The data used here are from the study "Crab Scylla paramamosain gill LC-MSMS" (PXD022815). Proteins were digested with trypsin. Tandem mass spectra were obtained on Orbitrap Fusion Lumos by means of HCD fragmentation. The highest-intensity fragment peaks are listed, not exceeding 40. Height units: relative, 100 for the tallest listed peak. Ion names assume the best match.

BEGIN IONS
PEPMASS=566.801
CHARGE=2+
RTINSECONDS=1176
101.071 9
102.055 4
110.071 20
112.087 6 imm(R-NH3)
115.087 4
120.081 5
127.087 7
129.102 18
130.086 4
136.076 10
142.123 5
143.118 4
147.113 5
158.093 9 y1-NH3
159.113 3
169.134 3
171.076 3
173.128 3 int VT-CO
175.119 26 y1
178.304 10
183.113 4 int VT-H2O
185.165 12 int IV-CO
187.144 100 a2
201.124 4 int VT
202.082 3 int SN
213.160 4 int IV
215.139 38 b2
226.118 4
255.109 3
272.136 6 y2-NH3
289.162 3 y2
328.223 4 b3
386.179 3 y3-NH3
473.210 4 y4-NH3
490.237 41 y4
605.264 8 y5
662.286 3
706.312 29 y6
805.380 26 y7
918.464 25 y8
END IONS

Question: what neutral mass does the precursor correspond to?
1131.587 Da, where the mass equals 2 times (m/z − 1.00728).

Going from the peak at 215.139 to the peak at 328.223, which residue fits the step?
The peaks are 113.084 apart, matching leucine or isoleucine (L/I) with residue mass 113.084.

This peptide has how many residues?
Its length is 10 residues.

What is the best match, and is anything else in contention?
{"TIIVTDSNNR": 0.99}

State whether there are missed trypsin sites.
None present.

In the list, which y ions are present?
y1, y2, y4, y5, y6, y7 and y8.